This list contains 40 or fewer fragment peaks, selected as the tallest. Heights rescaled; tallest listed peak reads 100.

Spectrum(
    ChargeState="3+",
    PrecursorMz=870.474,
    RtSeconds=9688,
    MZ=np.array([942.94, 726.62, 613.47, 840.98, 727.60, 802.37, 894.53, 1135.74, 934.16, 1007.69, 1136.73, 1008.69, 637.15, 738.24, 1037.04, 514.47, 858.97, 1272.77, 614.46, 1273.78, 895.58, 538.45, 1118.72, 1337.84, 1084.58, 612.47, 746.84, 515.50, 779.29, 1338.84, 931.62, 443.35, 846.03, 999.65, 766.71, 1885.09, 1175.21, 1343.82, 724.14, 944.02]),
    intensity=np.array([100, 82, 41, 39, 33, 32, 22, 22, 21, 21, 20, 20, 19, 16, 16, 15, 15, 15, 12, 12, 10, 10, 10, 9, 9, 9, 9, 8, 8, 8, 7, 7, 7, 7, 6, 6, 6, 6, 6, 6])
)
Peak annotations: b_2 443.35, b_3 514.47, y_4 538.45, b_4 613.47, b_4 13C 614.46, y_10^2 637.15, b_5 726.62, b_5 13C 727.60, b_13^2 or y_12^2 738.24, y_13^2 766.71, b_14^2 802.37, b_15^2 858.97, y_7 894.53, y_7 13C 895.58, y_17^2 942.94, y_8 1007.69, b_18^2 1037.04, y_9 or b_10 1135.74, y_10 1272.77, y_10 13C 1273.78, b_12 1337.84, b_12 13C 1338.84, y_11 1343.82
Best match: [TMT6plex]-NVAVIPPGTGMAHQINLEYLSR
Reliability: 99%
Modified residues: a TMT 6/10/11-plex tag on the N-terminus
Calculated mass: 2608.3998 Da
Neutral mass: 2608.400 Da

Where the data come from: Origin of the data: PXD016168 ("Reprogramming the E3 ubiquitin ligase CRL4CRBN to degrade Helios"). Species sampled: Homo sapiens. Recorded for this sample: run type: fraction series; strain: Jurkat; material: cells; health: T-cell acute lymphoblastic leukemia cell line; time: 4 hours; tmt channels: vehicle (DMSO) x3, ALV1 1 µM, ALV2 1 µM; fraction: 18. The peptides come from proteins digested with trypsin. Acquisition: CID on Orbitrap Fusion Lumos. Low-resolution MS/MS; allow 0.5 m/z on fragment masses.